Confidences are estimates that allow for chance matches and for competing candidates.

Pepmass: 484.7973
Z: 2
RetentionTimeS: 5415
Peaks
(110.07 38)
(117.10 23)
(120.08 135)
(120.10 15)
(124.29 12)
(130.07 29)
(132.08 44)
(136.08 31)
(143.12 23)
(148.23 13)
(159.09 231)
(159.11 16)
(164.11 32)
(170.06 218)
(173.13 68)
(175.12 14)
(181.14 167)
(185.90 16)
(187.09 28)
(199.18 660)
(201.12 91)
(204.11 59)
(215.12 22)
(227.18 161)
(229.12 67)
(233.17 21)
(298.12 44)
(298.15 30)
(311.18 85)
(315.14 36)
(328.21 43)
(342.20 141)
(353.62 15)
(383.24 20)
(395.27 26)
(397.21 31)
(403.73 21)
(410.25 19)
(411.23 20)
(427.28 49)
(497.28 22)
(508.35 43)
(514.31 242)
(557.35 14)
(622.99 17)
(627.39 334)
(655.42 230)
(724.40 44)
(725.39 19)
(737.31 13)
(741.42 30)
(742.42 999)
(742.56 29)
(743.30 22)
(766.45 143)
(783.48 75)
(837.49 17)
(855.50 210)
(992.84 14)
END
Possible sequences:
#1 LLDLSVFR(+6.02) [99%]
Elemental formula: C39[13C]6H75N11O12
Calculated mass: 967.5798 Da
Error: +0.3 ppm
Matched intensity: 68%
Observed mass: 967.580 Da
Residues the ladder does not order: none
Fragment matches:
m/z 120.08: imm F
m/z 164.11: y1-NH3
m/z 173.13: internal LS-CO
m/z 181.14: y1
m/z 199.18: a2
m/z 201.12: internal LS
m/z 227.18: b2
m/z 229.12: internal LD
m/z 311.18: y2-NH3
m/z 328.21: y2
m/z 342.20: b3
m/z 410.25: y3-NH3
m/z 427.28: y3
m/z 497.28: y4-NH3
m/z 514.31: y4
m/z 627.39: y5
m/z 724.40: y6-H2O
m/z 725.39: y6-NH3
m/z 742.42: y6
m/z 837.49: y7-H2O
m/z 855.50: y7

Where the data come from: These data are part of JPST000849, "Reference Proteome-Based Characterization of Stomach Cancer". Sample species: Homo sapiens. Sample details: strain: SNU-1; material: cells; health: stomach cancer; fraction: fraction 7. Cleaved with trypsin. The spectra come from Q Exactive, and fragmentation was by HCD.